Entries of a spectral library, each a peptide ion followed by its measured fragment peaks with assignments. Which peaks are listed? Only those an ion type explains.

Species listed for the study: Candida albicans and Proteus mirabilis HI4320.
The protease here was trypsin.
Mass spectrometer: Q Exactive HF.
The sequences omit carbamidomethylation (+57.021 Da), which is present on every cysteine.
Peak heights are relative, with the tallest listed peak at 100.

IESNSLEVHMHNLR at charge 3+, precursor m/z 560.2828
158.093:7 [y(1)-NH3]
173.129:18 [internal SL-CO]
174.087:8 [internal SN-CO]
175.119:52 [y(1)]
183.113:7 [internal SL-H2O]
184.072:7 [internal SN-H2O]
201.123:27 [internal SL]
202.082:46 [internal SN]
209.140:7 [internal VH-CO]
215.139:100 [a(2)]
229.119:8 [internal EV]
237.136:14 [internal VH]
243.134:45 [b(2)]
252.110:7 [internal HN]
269.107:17 [internal HM]
271.104:28 [internal SNS-H2O]
271.176:7 [y(2)-NH3]
288.203:36 [y(2)]
289.114:23 [internal SNS]
315.168:8 [internal NSL]
330.165:13 [b(3)]
366.176:12 [internal EVH]
385.221:7 [y(3)-NH3]
402.247:24 [y(3)]
404.206:17 [y(6)²⁺]
513.233:8 [b(5)-H2O]
522.282:12 [y(4)-NH3]
539.305:63 [y(4)]
653.318:6 [y(5)-NH3]
670.345:79 [y(5)]
790.382:8 [y(6)-NH3]
807.405:92 [y(6)]
906.473:46 [y(7)]
1035.516:40 [y(8)]
1148.607:11 [y(9)]
1235.627:10 [y(10)]
Match confidence: 0.99

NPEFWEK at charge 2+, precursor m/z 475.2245
120.081:98 [imm F]
129.103:100 [y(1)-H2O]
130.086:80 [y(1)-NH3]
147.113:76 [y(1)]
159.092:70 [imm W]
195.077:31 [b(2)-NH3]
212.103:11 [b(2)]
258.145:59 [y(2)-H2O]
276.156:29 [y(2)]
374.172:19 [internal PEF]
462.234:29 [y(3)]
609.302:22 [y(4)]
738.345:14 [y(5)]
Match confidence: 0.99

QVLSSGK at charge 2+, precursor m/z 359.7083
129.103:81 [y(1)-H2O]
130.087:52 [y(1)-NH3]
147.113:59 [y(1)]
157.061:3 [internal SS-H2O]
173.128:9 [internal LS-CO]
175.072:3 [internal SS]
183.113:100 [internal LS-H2O]
185.165:15 [internal VL-CO]
186.124:22 [y(2)-H2O]
187.108:8 [y(2)-NH3]
200.140:28 [a(2)]
201.124:8 [internal LS]
204.135:57 [y(2)]
210.124:45 [b(2)-H2O]
211.108:6 [b(2)-NH3]
213.159:5 [internal VL]
228.134:4 [b(2)]
273.155:5 [y(3)-H2O]
291.166:59 [y(3)]
323.208:14 [b(3)-H2O]
350.704:3 [p-H2O²⁺]
378.199:93 [y(4)]
410.241:6 [b(4)-H2O]
473.273:7 [y(5)-H2O]
491.282:51 [y(5)]
572.303:6 [b(6)]
590.348:4 [y(6)]
Match confidence: 0.99

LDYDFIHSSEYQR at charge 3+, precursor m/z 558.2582
120.081:100 [imm F]
136.076:82 [imm Y]
158.092:22 [y(1)-NH3]
175.119:72 [y(1)]
201.124:49 [a(2)]
225.099:15 [internal HS]
229.119:19 [b(2)]
251.103:60 [internal DY-CO]
251.151:12 [internal IH]
279.097:63 [internal DY]
286.151:7 [y(2)-NH3]
394.124:54 [internal DYD]
426.168:13 [internal YDF]
453.709:8 [y(7)²⁺]
466.241:25 [y(3)]
769.348:78 [y(6)]
906.407:68 [y(7)]
1019.490:14 [y(8)]
Match confidence: 0.99

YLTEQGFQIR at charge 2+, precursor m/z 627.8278
120.081:78 [imm F]
136.076:100 [imm Y]
158.092:5 [y(1)-NH3]
175.119:26 [y(1)]
177.102:13 [internal GF-CO]
187.144:3 [internal LT-CO]
197.129:7 [internal LT-H2O]
205.097:4 [internal GF]
215.139:4 [internal LT]
249.160:57 [a(2)]
277.155:14 [b(2)]
288.203:6 [y(2)]
333.156:7 [internal QGF]
416.262:5 [y(3)]
563.328:5 [y(4)]
620.352:28 [y(5)]
731.383:9 [y(6)-NH3]
748.410:25 [y(6)]
877.449:15 [y(7)]
978.498:39 [y(8)]
Match confidence: 0.99

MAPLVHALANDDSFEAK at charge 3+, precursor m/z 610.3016
120.081:100 [imm F]
129.102:41 [y(1)-H2O]
130.086:22 [y(1)-NH3]
147.113:35 [y(1)]
175.090:41 [a(2)]
200.139:45 [y(2)-H2O]
201.124:8 [y(2)-NH3]
203.085:9 [b(2)]
218.151:16 [y(2)]
308.171:6 [internal VHA]
329.182:11 [y(3)-H2O]
447.273:9 [internal PLVH]
494.261:7 [y(4)]
512.283:12 [b(5)]
518.309:19 [internal PLVHA]
581.291:10 [y(5)]
631.393:6 [internal PLVHAL]
996.408:7 [y(9)]
1180.542:6 [y(11)]
Match confidence: 0.99